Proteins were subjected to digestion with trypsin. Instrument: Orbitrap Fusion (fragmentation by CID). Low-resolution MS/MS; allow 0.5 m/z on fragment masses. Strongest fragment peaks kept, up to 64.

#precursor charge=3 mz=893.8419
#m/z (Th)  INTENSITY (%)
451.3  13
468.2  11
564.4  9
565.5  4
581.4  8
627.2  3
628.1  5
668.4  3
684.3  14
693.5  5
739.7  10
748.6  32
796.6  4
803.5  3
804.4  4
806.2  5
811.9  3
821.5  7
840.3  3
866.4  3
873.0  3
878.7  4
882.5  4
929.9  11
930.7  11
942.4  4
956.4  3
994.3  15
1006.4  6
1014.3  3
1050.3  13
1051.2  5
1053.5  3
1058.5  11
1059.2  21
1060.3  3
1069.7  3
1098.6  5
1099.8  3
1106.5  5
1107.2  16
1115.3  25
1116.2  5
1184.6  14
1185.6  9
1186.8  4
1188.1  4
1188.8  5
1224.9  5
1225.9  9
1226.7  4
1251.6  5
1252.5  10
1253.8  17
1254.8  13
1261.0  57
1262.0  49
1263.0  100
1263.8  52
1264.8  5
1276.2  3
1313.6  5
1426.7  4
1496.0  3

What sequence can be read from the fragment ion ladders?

Neutral precursor mass: 2678.504 Da, from m/z 893.8419 at charge 3+.

With water plus a proton (19.018) as the starting point, the y ladder from the C-terminus reads:
y1 451.3: +432.3 = K(+304.21)
y2 564.4: +113.1 = L/I
y3 693.5: +129.1 = E
y4 821.5: +128.0 = Q
y5 1253.8: +432.3 = K(+304.21)
y7 1496.0: +242.2 = possibly E + L/I, or N + Q
Last y -> MH+ (whole peptide): 1183.5 = an unassigned stretch

b fragments, read from the N-terminus, starting with one proton (1.007):
b1 468.2: +467.2 = Y with the terminal +304.21
b2 581.4: +113.2 = L/I
b3 668.4: +87.0 = S
b5 956.4: +288.0 = possibly C(+57.02) + Q
b6 1069.7: +113.3 = L/I
b7 1184.6: +114.9 = D
b8 1313.6: +129.0 = E
b9 1426.7: +113.1 = L/I

So far the sequence reads [+304.2071]-YLS[288.0]LDELK[+304.2071]QELK[+304.2071], with masses in place of the unread parts. L is written for L/I.

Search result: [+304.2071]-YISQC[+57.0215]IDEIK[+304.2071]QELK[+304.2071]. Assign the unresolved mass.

QC[+57.0215] weighs 288.089, for the gap of 288.0.
Its calculated mass is 2678.513 Da, and the precursor gives 2678.504.

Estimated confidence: almost certain
Fragment assignments:
y1 451.3
y2 564.4
y3 693.5
y4 821.5
y5 1253.8
y6++ 684.3
y7 1496.0
y7++ 748.6
y8++ 806.2
y10++ 942.4
y12++ 1050.3
b1 468.2
b2 581.4
b3 668.4
b5 956.4
b6 1069.7
b7 1184.6
b8 1313.6
b9 1426.7
b10++ 929.9
b11++ 994.3
b12++ 1058.5
b13++ 1115.3
y4-H2O 803.5
y4-NH3 804.4
y7-H2O++ 739.7
y2 iso1 565.5
b7 iso1 1185.6
y5 iso1 1254.8